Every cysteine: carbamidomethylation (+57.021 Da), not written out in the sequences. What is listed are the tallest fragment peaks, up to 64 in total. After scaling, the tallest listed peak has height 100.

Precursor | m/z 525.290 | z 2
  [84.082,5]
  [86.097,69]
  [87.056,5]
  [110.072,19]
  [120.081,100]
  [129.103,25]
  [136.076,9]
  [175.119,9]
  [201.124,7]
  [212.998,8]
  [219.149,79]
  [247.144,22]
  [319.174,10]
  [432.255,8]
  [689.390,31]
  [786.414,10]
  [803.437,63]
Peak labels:
86.097	Imm-L/I
87.056	Imm-N
120.081	Imm-F
175.119	y1
201.124	internal SL
219.149	a2
247.144	b2
319.174	y3
432.255	y4
689.390	y7
786.414	y8-NH3
803.437	y8
Sequences that fit:
1. VFNGSLIGSR 99%
Explained intensity: 86% | Cleavages seen: 5 of 9 | Order not fixed by the main ion series: V1-F2, G4-L6, G8-S9

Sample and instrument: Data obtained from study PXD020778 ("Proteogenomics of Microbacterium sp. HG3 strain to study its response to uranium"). Origin (species): Microbacterium sp. The digest was prepared with trypsin. The instrument in this experiment was Q Exactive HF.